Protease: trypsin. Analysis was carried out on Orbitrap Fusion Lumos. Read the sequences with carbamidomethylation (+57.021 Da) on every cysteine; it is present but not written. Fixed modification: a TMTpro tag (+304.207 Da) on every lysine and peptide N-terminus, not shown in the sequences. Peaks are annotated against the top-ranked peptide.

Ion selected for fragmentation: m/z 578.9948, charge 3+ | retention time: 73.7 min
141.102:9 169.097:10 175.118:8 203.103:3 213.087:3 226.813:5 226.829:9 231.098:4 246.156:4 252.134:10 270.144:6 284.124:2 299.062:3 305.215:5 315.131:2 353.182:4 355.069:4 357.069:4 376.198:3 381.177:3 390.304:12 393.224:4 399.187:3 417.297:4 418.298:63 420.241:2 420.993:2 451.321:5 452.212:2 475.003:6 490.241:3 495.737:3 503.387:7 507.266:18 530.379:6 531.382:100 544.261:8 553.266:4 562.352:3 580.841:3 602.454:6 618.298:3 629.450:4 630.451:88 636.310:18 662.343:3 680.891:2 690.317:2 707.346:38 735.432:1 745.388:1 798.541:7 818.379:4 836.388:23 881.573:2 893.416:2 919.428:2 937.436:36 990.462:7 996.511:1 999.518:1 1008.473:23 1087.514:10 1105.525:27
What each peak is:
y1	175.118
y2	246.156
y3	393.224
y4	507.266
y5	636.310
y6	707.346
y7	836.388
y8	937.436
y9	1008.473
y10	1105.525
y10^2	553.266
b1	418.298
b2	531.382
b3	630.451
b5	798.541
y3-17	376.198
y4-17	490.241
y5-18	618.298
y6-17	690.317
y7-18	818.379
y8-18	919.428
y9-18	990.462
y9-18^2	495.737
y10-18	1087.514
y10-18^2	544.261
b6-18	881.573
a1	390.304
a2	503.387
a3	602.454
PA-28 internal	141.102
PA internal	169.097
TE-28 internal	203.103
TE-18 internal	213.087
TE internal	231.098
PAT-18 internal	252.134
PAT internal	270.144
AEN internal	315.131
PATE internal	399.187
whole tag	305.215
Rank 1: IIVPATEAENFAR (firm)
Modified residues: only the fixed ones
Calculated mass: 1733.9637 Da
Error: -0.6 ppm
Explained intensity: 88%
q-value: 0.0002
Precursor neutral mass: 1733.963 Da